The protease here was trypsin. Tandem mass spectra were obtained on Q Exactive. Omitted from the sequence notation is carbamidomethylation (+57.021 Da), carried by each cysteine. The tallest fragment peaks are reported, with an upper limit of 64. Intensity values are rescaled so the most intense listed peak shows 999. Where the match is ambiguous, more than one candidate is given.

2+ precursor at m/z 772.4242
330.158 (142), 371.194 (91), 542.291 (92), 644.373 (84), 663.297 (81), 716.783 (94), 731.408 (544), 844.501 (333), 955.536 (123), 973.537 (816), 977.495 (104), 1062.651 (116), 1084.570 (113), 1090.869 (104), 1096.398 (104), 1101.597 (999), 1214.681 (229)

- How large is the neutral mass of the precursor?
  1542.834 Da, where the mass equals 2 times (m/z − 1.00728).

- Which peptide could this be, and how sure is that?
  ESLLQEISDLQLR
Estimated probability: 99%

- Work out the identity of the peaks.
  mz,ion
371.194,internal LQE
542.291,y(9)-H2O++
644.373,y(5)+
731.408,y(6)+
844.501,y(7)+
973.537,y(8)+
1084.570,y(9)-NH3+
1101.597,y(9)+
1214.681,y(10)+

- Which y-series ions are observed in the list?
  y5, y6, y7, y8, y9 and y10.

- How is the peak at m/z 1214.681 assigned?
  The ion y(10)+ accounts for m/z 1214.681: the last 10 residues (LQEISDLQLR), charge 1+.